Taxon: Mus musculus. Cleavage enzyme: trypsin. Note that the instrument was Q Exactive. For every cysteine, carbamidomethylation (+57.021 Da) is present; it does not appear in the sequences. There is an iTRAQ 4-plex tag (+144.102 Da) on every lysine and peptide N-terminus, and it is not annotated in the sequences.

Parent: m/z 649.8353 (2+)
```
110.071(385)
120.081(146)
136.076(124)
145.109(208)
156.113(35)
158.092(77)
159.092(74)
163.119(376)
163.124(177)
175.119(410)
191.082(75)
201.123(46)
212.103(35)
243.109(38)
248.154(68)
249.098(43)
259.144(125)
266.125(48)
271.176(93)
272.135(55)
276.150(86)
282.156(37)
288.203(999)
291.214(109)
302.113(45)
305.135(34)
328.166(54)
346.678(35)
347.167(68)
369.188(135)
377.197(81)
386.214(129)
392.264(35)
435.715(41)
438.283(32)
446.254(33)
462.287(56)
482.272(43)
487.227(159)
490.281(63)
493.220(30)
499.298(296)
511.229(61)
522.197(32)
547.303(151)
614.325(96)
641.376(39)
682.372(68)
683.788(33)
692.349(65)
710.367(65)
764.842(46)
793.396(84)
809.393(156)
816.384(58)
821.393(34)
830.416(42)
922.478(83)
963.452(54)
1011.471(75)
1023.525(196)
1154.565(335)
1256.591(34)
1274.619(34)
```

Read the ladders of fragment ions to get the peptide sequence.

Taking the precursor at m/z 649.8353 with its charge of 2+, we get a neutral mass of 1297.656 Da.

y series (read from the C-terminus; start 19.018, water plus a proton):
y1 175.119: +156.101 = R
y2 288.203: +113.084 = L/I
y(n) 809.393: +521.190 = a gap that this step does not resolve
y(n) 922.478: +113.085 = L/I
y(n) 1023.525: +101.047 = T
Step from the last y ion to MH+: 275.14 = M with the terminal +144.10

Start at 1.007 (a proton) and follow the b series from the N-terminus:
b1 276.150: +275.143 = M with the terminal +144.10
b2 377.197: +101.047 = T
b3 490.281: +113.084 = L/I
b4 547.303: +57.022 = G
b5 710.367: +163.064 = Y
b7 1011.471: +301.104 = a gap that fits D + W (order open)
Gap from the last b ion to MH+ - H2O: 269.18 = a gap that fits L/I + R (order open)

That gives MTLGY(301.104 Da)LR; these steps do not settle the rest. Any L could be I.

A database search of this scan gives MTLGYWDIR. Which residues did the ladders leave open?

The gap of 301.104 is WD, calculated 301.106.
Peptide mass: 1297.661 Da (calculated).

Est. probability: 99%
Explained peaks:
m/z 175.119: y1
m/z 288.203: y2
m/z 809.393: y6
m/z 922.478: y7
m/z 1023.525: y8
m/z 276.150: b1
m/z 377.197: b2
m/z 490.281: b3
m/z 547.303: b4
m/z 710.367: b5
m/z 1011.471: b7
m/z 158.092: y1-NH3
m/z 271.176: y2-NH3
m/z 692.349: b5-H2O
m/z 248.154: a1
m/z 462.287: a3
m/z 682.372: a5
m/z 302.113: int(WD)
m/z 522.197: int(GYWD)
m/z 136.076: immonium Y
m/z 159.092: immonium W
m/z 145.109: tag ion